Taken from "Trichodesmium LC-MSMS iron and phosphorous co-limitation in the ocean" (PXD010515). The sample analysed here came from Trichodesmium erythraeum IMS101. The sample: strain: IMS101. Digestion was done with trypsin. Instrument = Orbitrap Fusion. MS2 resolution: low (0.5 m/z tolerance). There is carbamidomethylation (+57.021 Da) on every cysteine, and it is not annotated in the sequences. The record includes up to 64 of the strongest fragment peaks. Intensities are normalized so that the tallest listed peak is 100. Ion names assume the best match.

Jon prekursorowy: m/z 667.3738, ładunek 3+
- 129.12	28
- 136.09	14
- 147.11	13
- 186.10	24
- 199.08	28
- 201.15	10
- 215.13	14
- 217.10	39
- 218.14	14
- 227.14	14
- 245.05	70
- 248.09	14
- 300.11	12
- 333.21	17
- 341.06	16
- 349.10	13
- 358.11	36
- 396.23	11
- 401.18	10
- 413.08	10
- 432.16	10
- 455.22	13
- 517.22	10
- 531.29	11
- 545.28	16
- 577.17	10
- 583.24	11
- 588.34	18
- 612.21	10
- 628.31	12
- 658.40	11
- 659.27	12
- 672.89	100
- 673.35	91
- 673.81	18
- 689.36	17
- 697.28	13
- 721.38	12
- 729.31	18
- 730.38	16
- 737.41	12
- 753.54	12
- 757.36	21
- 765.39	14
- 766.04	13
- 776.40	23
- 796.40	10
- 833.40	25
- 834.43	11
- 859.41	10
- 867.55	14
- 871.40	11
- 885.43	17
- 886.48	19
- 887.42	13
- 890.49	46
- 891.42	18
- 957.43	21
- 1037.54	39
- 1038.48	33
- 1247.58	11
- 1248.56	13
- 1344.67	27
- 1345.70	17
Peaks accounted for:
y1 147.11
a2 217.10
b2 245.05
y2 248.09
b3 358.11
y5 531.29
y6 588.34
a6 628.31
y14(2+) 672.89
y7 689.36
y15(2+) 737.41
y16(2+) 765.39
y8 776.40
y9 833.40
y9 isotope 834.43
y10 890.49
y10 isotope 891.42
y11 1037.54
y11 isotope 1038.48
y13 1247.58
y14 1344.67
y14 isotope 1345.70
Suggested sequence: DELIGKPPIFGGSTGGLLTK
Estimated probability: 99%
Could also be: none
Modifications: none
Formula: C91H150N22O28
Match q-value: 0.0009
Protein's organism: Trichodesmium erythraeum
Specificity: one end was not made by the enzyme